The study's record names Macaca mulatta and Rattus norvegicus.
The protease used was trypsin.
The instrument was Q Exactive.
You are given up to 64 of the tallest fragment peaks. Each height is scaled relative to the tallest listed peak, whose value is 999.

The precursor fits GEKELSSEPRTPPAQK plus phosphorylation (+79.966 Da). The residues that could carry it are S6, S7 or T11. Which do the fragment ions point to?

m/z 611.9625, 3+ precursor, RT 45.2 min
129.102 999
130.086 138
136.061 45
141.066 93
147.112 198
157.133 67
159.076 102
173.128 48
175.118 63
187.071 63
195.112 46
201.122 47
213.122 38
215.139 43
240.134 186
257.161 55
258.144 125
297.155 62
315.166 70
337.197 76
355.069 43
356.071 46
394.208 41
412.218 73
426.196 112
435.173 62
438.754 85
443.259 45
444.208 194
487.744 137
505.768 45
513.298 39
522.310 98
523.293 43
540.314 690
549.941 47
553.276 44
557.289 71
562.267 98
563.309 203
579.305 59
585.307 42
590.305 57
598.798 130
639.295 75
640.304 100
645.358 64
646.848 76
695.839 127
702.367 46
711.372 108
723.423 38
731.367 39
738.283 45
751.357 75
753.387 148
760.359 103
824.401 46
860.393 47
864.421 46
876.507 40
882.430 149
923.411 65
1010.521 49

GEKELSSEPRT[+79.9663]PPAQK, with T11 as the site. T11 accounts for y8^2+ at 487.744 and b8 at 860.393, which S7 cannot do. Localization to T11 is in line with y8^2+ at 487.744 and b8 at 860.393; localization to S6 is not.

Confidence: high, 99%
Fragment annotation:
129.102  y1-18
130.086  y1-17
147.112  y1
159.076  a2
173.128  int(LS-28)
187.071  b2
195.112  int(PP)
201.122  int(LS)
257.161  y2-18
258.144  y2-17
297.155  b3-18
315.166  b3
394.208  int(PPAQ)
426.196  b4-18
435.173  int(PRT[+79.9663])
438.754  y8-98^2+
443.259  y4
444.208  b4
487.744  y8^2+
523.293  y5-17
540.314  y5
549.941  y14^3+
557.289  b5
579.305  parent-98^3+
590.305  y11-98^2+
598.798  b11-98^2+
639.295  y11^2+
646.848  y12-98^2+
695.839  y12^2+
711.372  y13-98^2+
751.357  y13-18^2+
760.359  y13^2+
824.401  y14^2+
860.393  b8
876.507  y8-98